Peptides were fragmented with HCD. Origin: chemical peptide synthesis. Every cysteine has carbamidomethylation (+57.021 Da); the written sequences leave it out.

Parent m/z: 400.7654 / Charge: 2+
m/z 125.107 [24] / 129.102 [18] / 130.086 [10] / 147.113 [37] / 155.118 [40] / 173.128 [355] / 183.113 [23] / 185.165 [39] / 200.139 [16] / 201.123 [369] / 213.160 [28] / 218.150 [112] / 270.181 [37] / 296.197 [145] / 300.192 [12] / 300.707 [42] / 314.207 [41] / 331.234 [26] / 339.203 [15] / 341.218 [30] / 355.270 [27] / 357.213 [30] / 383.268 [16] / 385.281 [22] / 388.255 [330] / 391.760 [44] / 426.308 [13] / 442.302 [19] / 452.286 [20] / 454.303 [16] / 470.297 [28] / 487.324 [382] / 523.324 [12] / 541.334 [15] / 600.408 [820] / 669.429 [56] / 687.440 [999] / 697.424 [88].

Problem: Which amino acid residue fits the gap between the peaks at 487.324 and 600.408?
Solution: The spacing of 113.084 matches leucine or isoleucine (L/I), whose residue mass is 113.084.

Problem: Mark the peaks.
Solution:
147.113: y1 +K
218.150: y2 +A
331.234: y3 +I
388.255: y4 +G
487.324: y5 +V
600.408: y6 +L
300.707: y6++
687.440: y7 +S
201.123: b2 +LS
314.207: b3 +L
470.297: b5 +VG
129.102: y1-H2O
130.086: y1-NH3
200.139: y2-H2O
669.429: y7-H2O
183.113: b2-H2O
296.197: b3-H2O
452.286: b5-H2O
173.128: a2
442.302: a5
391.760: precursor-H2O++
185.165: internal-LV-CO
213.160: internal-LV
270.181: internal-LVG
300.192: internal-SLV
341.218: internal-VGIA
357.213: internal-SLVG
383.268: internal-LVGI

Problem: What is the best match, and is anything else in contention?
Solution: LSLVGIAK (confidence 99%)